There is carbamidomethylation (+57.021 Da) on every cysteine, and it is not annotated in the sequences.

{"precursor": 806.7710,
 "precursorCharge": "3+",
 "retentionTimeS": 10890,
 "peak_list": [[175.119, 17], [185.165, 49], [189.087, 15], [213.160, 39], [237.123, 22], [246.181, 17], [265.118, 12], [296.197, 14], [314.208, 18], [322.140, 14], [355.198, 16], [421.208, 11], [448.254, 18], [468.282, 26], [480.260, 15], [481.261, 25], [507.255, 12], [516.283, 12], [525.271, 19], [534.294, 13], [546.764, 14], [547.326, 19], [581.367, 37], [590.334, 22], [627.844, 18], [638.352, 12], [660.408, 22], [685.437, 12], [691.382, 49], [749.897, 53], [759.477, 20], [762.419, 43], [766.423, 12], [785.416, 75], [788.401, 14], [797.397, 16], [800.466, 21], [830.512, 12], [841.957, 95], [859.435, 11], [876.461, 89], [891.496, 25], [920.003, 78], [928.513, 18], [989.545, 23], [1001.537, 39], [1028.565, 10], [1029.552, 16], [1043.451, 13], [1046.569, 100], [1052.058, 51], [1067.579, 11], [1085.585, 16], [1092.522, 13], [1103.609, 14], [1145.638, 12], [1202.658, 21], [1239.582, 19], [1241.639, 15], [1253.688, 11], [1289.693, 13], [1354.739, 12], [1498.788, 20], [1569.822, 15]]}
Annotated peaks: 189.087 b2, 246.181 y2, 296.197 internal TVL-H2O, 314.208 internal TVL, 355.198 internal PGTV, 468.282 internal PGTVL, 525.271 b6-H2O, 581.367 internal PGTVLI, 590.334 y5, 638.352 b7-H2O, 691.382 y6, 762.419 y7, 859.435 y8-NH3, 876.461 y8, 989.545 y9, 1028.565 b11, 1046.569 y10, 1145.638 y11, 1202.658 y12, 1289.693 y13
Plausible peptides:
* STPGTVLITGTTSGVGLNATCALVK (99%)
Modified residues: only the fixed ones | Precursor mass error: +3.1 ppm | Matched intensity: 35% | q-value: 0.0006

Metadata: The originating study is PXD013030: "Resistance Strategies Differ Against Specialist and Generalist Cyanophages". Experimental condition: organism: Synechococcus; treatment: cyanophage infection. The protein sample was treated with trypsin for digestion. The instrument in this experiment was Q Exactive; ions were fragmented by HCD.